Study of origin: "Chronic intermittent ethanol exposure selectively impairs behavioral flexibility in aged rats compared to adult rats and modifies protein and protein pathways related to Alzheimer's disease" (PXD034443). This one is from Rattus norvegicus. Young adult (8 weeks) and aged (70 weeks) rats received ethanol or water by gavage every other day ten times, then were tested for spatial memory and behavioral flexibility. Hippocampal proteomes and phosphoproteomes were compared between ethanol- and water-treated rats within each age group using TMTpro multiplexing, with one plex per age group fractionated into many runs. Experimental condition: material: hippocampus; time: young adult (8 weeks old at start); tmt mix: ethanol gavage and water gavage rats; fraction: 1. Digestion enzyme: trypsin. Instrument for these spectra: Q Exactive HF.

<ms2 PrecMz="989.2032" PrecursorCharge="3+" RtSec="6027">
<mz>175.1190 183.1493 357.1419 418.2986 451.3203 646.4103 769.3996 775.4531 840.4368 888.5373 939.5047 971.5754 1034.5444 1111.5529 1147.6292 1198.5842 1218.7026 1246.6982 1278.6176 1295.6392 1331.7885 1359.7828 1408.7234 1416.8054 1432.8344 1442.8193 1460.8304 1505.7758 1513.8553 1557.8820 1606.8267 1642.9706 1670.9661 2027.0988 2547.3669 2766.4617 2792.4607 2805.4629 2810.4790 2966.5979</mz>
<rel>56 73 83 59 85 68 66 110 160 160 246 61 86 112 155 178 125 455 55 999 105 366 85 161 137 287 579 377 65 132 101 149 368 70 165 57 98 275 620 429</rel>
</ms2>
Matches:
  (tmtpro)-DSLREELVITPLPSGDVAATFQFR - 99%
PTMs: a TMTpro tag on the N-terminus
Chemical formula: C127[13C]7H214N32[15N]2O41
Calculated monoisotopic mass: 2964.5881 Da
Mass error: -0.1 ppm
Share of listed intensity explained: 69%
Cleavages seen: 13 of 23
Measured neutral mass: 2964.588 Da
Residues the ladder does not order: D1-E6, G15-D16, A19-F23
Fragment annotation: y1 at 175.1190; int. PSGD at 357.1419; y6 at 769.3996; y7 at 840.4368; y8 at 939.5047; b6 at 1034.5444; y10 at 1111.5529; b7 at 1147.6292; y11 at 1198.5842; a8 at 1218.7026; b8 at 1246.6982; y12-17 at 1278.6176; y12 at 1295.6392; a9 at 1331.7885; b9 at 1359.7828; y13 at 1408.7234; a10 at 1432.8344; b10-18 at 1442.8193; b10 at 1460.8304; y14 at 1505.7758; b11 at 1557.8820; y15 at 1606.8267; a12 at 1642.9706; b12 at 1670.9661; b16 at 2027.0988